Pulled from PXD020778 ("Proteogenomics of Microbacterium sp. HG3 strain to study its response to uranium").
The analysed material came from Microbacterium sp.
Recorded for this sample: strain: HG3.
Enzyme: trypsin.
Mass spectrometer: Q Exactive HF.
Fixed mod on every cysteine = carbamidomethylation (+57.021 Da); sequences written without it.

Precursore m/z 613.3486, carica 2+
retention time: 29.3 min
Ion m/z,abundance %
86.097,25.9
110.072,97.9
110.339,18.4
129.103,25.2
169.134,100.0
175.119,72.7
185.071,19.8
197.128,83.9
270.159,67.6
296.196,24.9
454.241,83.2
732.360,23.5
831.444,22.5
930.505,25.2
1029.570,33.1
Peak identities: y1 = 175.119, y7 = 732.360, y8 = 831.444, y9 = 930.505, y10 = 1029.570, b2 = 197.128, b3 = 296.196, a2 = 169.134
Putative IDs: {"PVVVVATNEAAR": 0.90}
Modifications: none
Calculated monoisotopic mass: 1224.6826 Da
Intensity explained: 53%
Bond coverage: 5 of 11
Precursor neutral mass: 1224.683 Da